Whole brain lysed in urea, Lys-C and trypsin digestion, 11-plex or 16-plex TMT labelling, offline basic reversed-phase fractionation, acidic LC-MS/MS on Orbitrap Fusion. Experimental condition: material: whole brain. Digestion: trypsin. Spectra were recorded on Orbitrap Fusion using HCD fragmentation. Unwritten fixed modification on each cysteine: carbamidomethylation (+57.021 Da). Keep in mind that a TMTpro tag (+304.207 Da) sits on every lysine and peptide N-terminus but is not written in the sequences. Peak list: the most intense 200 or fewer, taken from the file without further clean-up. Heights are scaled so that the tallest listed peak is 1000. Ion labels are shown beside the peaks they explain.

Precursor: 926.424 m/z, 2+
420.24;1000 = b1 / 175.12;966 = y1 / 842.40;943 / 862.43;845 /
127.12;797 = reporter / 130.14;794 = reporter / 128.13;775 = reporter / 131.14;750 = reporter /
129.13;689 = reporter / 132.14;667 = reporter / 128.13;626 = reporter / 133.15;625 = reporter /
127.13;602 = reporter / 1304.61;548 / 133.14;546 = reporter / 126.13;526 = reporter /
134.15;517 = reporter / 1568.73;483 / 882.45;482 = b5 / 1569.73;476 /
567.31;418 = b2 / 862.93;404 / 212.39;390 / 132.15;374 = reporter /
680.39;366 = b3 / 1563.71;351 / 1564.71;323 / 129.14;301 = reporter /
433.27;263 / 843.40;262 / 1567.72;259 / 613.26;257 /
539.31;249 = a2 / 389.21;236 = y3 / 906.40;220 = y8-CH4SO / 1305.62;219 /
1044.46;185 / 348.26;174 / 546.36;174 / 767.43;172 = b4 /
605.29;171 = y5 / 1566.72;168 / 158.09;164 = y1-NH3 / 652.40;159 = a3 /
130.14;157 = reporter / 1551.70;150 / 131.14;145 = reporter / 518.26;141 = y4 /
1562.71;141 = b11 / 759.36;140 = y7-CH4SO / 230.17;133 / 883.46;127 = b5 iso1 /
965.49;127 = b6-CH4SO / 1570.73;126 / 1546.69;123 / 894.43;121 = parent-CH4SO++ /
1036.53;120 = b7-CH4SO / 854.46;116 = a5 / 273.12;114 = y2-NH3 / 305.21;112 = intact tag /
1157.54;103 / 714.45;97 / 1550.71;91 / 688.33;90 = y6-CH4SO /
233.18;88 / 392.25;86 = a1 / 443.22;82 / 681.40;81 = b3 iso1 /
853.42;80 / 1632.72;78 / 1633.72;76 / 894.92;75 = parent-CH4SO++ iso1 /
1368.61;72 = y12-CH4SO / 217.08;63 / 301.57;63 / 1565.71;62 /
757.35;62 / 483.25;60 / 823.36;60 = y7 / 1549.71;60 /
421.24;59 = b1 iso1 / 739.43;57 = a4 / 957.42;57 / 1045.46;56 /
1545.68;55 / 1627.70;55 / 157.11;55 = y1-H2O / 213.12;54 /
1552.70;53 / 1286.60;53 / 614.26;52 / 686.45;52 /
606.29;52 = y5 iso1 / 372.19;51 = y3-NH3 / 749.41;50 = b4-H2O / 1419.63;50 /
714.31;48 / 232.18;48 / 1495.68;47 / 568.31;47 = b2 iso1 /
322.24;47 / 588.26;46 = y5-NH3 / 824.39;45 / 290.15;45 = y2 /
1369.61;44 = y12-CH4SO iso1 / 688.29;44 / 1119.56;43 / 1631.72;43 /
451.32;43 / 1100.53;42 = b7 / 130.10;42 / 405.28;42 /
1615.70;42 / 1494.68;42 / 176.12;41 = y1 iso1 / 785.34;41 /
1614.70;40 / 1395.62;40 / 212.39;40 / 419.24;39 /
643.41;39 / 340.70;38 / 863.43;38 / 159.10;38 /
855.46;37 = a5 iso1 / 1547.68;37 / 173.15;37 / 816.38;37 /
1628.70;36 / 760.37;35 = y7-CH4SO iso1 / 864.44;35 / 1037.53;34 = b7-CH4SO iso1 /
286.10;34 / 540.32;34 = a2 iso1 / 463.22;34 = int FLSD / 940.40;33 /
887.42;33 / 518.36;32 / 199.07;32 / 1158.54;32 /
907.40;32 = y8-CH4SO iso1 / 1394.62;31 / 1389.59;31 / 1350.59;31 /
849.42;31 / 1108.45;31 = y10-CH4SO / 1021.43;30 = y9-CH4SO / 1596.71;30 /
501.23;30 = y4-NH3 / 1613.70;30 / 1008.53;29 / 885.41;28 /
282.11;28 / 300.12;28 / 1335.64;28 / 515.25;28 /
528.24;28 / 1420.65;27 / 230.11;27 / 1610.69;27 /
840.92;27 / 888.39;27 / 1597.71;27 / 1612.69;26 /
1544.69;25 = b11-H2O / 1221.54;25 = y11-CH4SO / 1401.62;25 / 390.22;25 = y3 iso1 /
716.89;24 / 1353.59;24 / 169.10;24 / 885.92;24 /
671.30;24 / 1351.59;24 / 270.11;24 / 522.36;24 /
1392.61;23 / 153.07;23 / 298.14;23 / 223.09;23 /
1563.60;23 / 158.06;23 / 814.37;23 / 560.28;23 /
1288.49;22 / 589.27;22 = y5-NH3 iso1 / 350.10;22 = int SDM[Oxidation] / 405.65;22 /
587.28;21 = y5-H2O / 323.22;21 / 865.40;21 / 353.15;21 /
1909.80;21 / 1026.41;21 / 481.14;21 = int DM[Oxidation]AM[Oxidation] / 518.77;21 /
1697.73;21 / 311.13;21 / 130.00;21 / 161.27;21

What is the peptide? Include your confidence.
DFLSDM[Oxidation]AM[Oxidation]SEVDR
How sure: 0.99

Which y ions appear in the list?
y1, y2, y3, y4, y5 and y7.

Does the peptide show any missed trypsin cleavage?
There are none.